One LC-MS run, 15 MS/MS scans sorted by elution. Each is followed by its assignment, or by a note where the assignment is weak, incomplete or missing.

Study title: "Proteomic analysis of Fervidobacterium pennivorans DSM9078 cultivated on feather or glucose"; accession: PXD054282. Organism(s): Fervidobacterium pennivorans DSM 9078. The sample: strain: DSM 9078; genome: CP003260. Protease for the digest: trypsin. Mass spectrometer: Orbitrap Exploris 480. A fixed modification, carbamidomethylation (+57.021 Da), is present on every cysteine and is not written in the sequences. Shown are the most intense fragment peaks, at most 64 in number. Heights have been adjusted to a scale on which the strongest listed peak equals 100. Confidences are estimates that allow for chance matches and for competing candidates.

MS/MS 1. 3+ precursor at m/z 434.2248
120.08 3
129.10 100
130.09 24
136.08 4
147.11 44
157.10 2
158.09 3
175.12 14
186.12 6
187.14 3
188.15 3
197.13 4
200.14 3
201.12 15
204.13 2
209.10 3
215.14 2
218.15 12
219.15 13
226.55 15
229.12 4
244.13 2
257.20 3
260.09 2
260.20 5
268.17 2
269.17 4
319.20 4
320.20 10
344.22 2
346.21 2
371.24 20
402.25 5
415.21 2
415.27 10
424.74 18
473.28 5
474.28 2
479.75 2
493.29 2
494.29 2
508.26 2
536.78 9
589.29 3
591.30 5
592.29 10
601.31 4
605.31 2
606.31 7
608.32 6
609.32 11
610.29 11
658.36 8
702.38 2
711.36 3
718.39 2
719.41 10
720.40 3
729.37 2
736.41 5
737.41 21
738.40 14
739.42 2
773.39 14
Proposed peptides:
#1 VEGGGKN(deam)GQAGAVR, probability 98%
Labelled peaks: a2 at 201.12, y1 at 175.12, y8 at 773.39, y13-H2O++ at 592.29, y12++ at 536.78, y7 at 658.36, y5 at 473.28, y4 at 402.25, b2 at 229.12, y1-NH3 at 158.09, y11++ at 508.26, y10++ at 479.75

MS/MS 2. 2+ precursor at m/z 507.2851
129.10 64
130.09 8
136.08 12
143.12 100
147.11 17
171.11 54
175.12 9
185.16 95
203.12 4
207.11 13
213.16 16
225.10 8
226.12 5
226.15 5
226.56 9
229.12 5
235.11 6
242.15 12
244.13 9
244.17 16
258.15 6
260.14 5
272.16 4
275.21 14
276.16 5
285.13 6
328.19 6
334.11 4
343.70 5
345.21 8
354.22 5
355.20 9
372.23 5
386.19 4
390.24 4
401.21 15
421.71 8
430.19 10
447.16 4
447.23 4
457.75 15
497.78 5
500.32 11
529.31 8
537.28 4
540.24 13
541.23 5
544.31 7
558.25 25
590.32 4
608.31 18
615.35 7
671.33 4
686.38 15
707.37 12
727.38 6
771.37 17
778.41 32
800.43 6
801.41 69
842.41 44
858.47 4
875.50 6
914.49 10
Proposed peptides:
#1 VIDADKQPK, probability 99%
Labelled peaks: a2 at 185.16, y7 at 801.41, y1-H2O at 129.10, y1 at 147.11, b2 at 213.16, y2 at 244.17, y7++ at 401.21, y6 at 686.38, y8++ at 457.75, y4-NH3++ at 242.15, y4 at 500.32, internal-DADK at 430.19, y8 at 914.49, y3-NH3 at 355.20, y1-NH3 at 130.09, y5 at 615.35, b3 at 328.19, y2-H2O at 226.15, y6++ at 343.70

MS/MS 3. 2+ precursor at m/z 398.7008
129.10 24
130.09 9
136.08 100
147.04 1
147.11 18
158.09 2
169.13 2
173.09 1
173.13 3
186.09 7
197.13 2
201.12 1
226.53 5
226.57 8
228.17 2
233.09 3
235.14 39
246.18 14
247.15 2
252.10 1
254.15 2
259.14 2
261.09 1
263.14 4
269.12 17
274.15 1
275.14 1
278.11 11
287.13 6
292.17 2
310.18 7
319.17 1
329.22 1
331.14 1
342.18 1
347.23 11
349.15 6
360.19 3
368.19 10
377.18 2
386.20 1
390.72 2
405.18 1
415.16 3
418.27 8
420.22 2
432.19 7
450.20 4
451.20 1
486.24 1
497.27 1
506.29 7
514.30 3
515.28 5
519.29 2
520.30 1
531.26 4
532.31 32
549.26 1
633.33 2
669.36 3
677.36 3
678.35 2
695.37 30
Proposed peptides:
#1 YNVTGSR, probability 40%
Labelled peaks: immonium Y at 136.08, b2 at 278.11, b3 at 377.18, y4 at 420.22, y6 at 633.33, y1-NH3 at 158.09, y5 at 519.29, b2-NH3 at 261.09, y3 at 319.17

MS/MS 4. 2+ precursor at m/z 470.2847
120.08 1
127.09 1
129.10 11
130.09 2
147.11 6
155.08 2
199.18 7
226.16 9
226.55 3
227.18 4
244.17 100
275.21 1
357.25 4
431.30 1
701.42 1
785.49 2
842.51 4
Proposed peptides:
#1 PGSGPIGVKK, probability 99%
Labelled peaks: y1-H2O at 129.10, y1 at 147.11, y9 at 842.51, y3-NH3 at 357.25, b2 at 155.08, y1-NH3 at 130.09, y8 at 785.49, y2 at 275.21, a2 at 127.09, y4 at 431.30

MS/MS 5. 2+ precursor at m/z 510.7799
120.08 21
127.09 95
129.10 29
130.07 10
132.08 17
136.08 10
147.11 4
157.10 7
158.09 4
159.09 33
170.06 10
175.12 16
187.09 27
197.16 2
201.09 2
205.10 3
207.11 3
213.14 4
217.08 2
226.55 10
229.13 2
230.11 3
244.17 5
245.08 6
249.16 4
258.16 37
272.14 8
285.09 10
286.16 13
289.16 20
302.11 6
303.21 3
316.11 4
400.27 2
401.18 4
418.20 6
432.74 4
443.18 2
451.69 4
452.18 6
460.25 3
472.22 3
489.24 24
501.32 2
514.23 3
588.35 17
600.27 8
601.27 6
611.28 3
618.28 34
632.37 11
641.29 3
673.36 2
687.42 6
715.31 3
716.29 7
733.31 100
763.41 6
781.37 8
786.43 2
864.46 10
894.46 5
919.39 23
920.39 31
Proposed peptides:
#1 GVTMSLEKR, probability 75%
Labelled peaks: a2 at 129.10, y1 at 175.12, y5 at 632.37, y7 at 864.46, b2 at 157.10, y6 at 763.41, y1-NH3 at 158.09, y7++ at 432.74, y2 at 303.21

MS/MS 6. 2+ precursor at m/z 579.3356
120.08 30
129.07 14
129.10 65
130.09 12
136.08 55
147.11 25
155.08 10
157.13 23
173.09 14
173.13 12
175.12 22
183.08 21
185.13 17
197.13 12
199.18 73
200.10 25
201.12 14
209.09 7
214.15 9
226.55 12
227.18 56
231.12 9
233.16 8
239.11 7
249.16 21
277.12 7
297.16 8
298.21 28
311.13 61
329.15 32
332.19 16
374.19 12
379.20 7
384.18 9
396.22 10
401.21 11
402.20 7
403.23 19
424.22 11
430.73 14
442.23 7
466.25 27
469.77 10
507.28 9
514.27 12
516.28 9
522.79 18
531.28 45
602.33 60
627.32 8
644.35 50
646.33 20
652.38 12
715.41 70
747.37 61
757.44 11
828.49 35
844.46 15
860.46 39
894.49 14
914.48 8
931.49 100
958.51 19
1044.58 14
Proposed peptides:
#1 ILALTDNKNR, probability 99%
Labelled peaks: y8 at 931.49, a2 at 199.18, y6 at 747.37, b2 at 227.18, y7 at 860.46, b3 at 298.21, y8++ at 466.25, y1 at 175.12, y5 at 646.33, y9++ at 522.79, y7++ at 430.73, y9 at 1044.58, y6++ at 374.19, y4-NH3 at 514.27

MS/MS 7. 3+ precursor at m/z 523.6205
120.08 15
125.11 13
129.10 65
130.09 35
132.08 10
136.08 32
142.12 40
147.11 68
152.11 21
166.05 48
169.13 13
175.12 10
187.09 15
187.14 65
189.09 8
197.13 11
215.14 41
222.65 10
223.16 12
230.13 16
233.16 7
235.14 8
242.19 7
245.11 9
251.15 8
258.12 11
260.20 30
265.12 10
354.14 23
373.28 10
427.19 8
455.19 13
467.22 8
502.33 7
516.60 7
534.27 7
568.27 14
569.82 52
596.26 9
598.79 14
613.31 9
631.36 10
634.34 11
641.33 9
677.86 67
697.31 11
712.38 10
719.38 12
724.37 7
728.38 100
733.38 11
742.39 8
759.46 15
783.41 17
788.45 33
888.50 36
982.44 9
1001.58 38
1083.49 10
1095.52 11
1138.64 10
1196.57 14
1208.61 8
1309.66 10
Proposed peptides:
#1 LTSEHLEKEELLK, probability 99%
Labelled peaks: y12++ at 728.38, y1 at 147.11, y11++ at 677.86, y1-H2O at 129.10, y3++ at 187.14, y9++ at 569.82, b2 at 215.14, y8 at 1001.58, y7 at 888.50, y1-NH3 at 130.09, y2 at 260.20, internal-SEH at 354.14, y6 at 759.46, b5 at 568.27, b10++ at 598.79, b10 at 1196.57, internal-TSEH at 455.19, internal-HL-CO at 223.16, y12-H2O++ at 719.38, b2-H2O at 197.13, y10++ at 634.34, y9 at 1138.64, y5 at 631.36, y3 at 373.28, b11 at 1309.66, internal-HL at 251.15, internal-SEHL at 467.22, internal-TS at 189.09, b9++ at 534.27, y2-H2O at 242.19

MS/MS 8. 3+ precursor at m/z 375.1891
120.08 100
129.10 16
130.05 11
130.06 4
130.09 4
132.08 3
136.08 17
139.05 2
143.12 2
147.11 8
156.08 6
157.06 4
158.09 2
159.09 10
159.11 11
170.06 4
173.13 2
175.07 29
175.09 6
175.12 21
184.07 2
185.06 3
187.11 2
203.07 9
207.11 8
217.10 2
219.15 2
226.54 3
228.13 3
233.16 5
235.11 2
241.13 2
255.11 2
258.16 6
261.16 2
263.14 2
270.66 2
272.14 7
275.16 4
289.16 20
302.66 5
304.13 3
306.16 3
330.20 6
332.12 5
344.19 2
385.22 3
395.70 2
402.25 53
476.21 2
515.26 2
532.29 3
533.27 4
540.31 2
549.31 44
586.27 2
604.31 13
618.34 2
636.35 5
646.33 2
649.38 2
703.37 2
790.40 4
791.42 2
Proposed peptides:
#1 FWSVADRDK, probability 75%
Labelled peaks: immonium F at 120.08, y1-H2O at 129.10, y5 at 604.31, immonium W at 159.09, y1 at 147.11, y5++ at 302.66, y7 at 790.40, y1-NH3 at 130.09, y4 at 533.27, a2 at 306.16, y6 at 703.37, y7++ at 395.70, y4-H2O at 515.26

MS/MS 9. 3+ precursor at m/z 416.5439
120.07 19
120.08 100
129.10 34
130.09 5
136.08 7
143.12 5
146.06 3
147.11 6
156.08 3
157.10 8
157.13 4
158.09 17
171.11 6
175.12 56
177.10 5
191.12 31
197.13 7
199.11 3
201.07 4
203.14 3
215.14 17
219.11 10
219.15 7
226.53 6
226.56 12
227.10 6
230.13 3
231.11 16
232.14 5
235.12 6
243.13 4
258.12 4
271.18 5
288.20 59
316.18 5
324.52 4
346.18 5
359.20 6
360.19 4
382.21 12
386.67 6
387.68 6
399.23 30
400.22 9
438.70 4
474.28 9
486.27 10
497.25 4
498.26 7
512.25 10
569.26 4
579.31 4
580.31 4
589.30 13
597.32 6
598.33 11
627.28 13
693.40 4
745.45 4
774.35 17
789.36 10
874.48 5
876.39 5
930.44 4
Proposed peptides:
#1 AFVGVFDGNGHK, probability 80%
Labelled peaks: immonium F at 120.08, y1-H2O at 129.10, a2 at 191.12, y7 at 774.35, y6 at 627.28, b2 at 219.11, y5 at 512.25, b5 at 474.28, y1 at 147.11, y7++ at 387.68, y1-NH3 at 130.09, y9 at 930.44

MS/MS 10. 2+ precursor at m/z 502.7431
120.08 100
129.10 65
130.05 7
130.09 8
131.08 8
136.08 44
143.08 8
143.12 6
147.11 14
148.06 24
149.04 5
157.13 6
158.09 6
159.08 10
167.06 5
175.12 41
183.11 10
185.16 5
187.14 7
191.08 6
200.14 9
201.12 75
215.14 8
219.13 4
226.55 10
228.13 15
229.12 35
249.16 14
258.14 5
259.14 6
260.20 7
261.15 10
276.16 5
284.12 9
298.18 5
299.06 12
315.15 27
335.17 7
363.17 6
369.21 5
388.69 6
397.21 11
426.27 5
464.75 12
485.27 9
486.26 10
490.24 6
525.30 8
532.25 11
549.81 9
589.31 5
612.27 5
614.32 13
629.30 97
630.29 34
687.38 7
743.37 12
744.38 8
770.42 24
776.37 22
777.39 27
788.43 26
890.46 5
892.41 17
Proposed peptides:
#1 DLFPNNER, probability 95%
Labelled peaks: immonium F at 120.08, y5 at 629.30, a2 at 201.12, y1 at 175.12, b2 at 229.12, y5++ at 315.15, y6 at 776.37, y4 at 532.25, y1-NH3 at 158.09, y6++ at 388.69, y5-NH3 at 612.27

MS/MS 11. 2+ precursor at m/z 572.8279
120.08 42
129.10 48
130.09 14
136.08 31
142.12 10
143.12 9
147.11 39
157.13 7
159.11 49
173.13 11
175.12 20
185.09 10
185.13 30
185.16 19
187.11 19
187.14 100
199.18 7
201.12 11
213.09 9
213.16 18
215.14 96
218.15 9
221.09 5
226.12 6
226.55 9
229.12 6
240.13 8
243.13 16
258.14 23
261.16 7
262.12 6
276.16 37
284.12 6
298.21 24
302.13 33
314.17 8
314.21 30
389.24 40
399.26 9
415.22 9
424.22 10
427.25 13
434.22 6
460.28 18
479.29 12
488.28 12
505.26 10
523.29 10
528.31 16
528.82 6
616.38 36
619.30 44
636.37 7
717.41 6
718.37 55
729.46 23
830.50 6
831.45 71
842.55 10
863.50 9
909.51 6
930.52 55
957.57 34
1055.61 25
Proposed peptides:
#1 TLVLVNAVCR, probability 99%
Labelled peaks: a2 at 187.14, b2 at 215.14, y7 at 831.45, y6 at 718.37, y8 at 930.52, y5 at 619.30, b3 at 314.21, y1 at 175.12, y4 at 505.26, y3 at 434.22

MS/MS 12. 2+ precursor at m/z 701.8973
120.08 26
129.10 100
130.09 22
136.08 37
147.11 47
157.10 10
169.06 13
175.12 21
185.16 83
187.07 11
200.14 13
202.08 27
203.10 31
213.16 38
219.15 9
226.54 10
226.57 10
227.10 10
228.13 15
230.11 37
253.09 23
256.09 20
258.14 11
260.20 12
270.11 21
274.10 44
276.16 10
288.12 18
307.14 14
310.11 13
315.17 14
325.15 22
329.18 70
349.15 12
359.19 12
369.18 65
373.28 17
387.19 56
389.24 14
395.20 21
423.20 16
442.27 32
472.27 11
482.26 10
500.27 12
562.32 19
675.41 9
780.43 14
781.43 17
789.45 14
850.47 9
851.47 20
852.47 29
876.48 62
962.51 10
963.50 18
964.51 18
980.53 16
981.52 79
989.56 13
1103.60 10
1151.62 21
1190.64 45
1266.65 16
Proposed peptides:
#1 IVSNISNLSNLTK, probability 98%
Labelled peaks: y1-H2O at 129.10, a2 at 185.16, internal-NLT at 329.18, y8 at 876.48, y1 at 147.11, y11 at 1190.64, b2 at 213.16, y1-NH3 at 130.09, y5 at 562.32, y7 at 789.45, internal-SNI at 315.17, y9 at 989.56, y10 at 1103.60, y6 at 675.41

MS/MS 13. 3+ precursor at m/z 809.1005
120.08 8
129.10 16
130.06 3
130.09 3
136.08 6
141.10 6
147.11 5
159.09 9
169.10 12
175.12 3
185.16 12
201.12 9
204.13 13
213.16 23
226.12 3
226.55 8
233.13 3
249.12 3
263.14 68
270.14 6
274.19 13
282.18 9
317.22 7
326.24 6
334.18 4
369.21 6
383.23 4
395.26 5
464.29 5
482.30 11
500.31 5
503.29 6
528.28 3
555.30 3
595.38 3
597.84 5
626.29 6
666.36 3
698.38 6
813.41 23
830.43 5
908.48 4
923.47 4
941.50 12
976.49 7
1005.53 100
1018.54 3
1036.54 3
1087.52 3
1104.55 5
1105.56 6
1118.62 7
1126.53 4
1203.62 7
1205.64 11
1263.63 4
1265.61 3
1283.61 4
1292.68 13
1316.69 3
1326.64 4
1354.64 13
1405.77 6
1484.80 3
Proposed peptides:
#1 ERELGLDKPAIVQYFYWLGK, probability 99%
Labelled peaks: b7 at 813.41, y1-H2O at 129.10, y2 at 204.13, b8 at 941.50, b11-NH3 at 1205.64, immonium W at 159.09, internal-PAI at 282.18, immonium F at 120.08, y9 at 1203.62, y3 at 317.22, y7 at 976.49, immonium Y at 136.08, y8 isotope at 1105.56, y4 at 503.29, b6 at 698.38, y8 at 1104.55, y1 at 147.11, b4 at 528.28, y1-NH3 at 130.09, y12 at 1484.80, y10 at 1316.69, y8-NH3 at 1087.52, y5 at 666.36, b10++ at 555.30

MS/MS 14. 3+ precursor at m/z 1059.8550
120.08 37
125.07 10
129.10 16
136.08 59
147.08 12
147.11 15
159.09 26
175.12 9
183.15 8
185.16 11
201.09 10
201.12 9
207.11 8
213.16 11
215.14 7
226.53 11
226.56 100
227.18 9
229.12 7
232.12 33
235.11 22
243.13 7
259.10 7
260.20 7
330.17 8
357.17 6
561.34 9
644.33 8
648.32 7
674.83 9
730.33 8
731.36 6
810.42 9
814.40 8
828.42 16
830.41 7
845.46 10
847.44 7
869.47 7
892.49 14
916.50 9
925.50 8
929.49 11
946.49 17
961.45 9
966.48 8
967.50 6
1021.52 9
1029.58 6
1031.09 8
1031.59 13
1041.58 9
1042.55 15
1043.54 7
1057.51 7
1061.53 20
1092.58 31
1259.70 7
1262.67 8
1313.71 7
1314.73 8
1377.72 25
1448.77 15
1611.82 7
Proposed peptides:
#1 YAVSNGINFIDTAEAYAN(deam)GIAESMLGMILK, probability 90%
Labelled peaks: immonium Y at 136.08, immonium F at 120.08, y10 at 1092.58, y13 at 1377.72, b2 at 235.11, b10-H2O at 1061.53, y1-H2O at 129.10, y14 at 1448.77, y1 at 147.11, y8 at 892.49, y9 at 1021.52, y5 at 561.34, b9 at 966.48, internal-IDT at 330.17, a2 at 207.11, y12 at 1262.67, y2 at 260.20, y15 at 1611.82, internal-AN(deam)GI at 357.17

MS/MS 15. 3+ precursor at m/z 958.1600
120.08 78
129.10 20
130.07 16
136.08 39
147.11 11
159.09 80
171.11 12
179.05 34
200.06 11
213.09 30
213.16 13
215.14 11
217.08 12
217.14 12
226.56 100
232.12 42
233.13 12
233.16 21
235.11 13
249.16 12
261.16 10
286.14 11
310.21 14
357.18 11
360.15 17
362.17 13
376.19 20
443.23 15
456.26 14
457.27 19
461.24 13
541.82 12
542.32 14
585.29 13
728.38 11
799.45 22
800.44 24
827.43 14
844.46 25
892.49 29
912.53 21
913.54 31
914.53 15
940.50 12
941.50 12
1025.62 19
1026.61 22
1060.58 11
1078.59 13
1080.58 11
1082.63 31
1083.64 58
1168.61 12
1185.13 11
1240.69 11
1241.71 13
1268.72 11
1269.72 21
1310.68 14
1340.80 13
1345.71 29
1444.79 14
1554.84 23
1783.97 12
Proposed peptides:
#1 LFDEPTSALDPELVGEVLDVMKDLAR, probability 60%
Labelled peaks: immonium F at 120.08, y16++ at 892.49, y12 at 1345.71, a2 at 233.16, b3 at 376.19, y4-H2O at 456.26, y13 at 1444.79, y16 at 1783.97, y9 at 1060.58, b2 at 261.16